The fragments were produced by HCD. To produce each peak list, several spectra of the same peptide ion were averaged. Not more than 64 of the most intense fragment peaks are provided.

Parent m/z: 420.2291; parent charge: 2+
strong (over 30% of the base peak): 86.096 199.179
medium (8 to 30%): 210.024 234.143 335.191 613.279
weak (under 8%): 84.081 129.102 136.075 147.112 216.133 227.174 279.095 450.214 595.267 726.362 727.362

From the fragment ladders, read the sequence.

At charge 2+, a precursor m/z of 420.2291 gives a neutral mass of 838.444 Da.

y series from the C-terminal end, starting value H2O + H+ (19.018):
y1 147.112: +128.094 = K
y2 234.143: +87.031 = S
y3 335.191: +101.048 = T
y4 450.214: +115.023 = D
y5 613.279: +163.065 = Y
y6 726.362: +113.083 = L/I
Delta mass, final y ion to intact peptide (MH+): 113.09 = L/I

The matching sequence is LIYDTSK, which has a calculated mass of 838.444 Da. Caveat: nothing in these steps tells L from I.

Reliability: 0.99
Marked peaks:
84.081 → Imm-K-NH3
86.096 → Imm-L/I
129.102 → y1-H2O
136.075 → Imm-Y
147.112 → y1
199.179 → a2
216.133 → y2-H2O
227.174 → b2
234.143 → y2
279.095 → int(YD)
335.191 → y3
450.214 → y4
595.267 → y5-H2O
613.279 → y5
726.362 → y6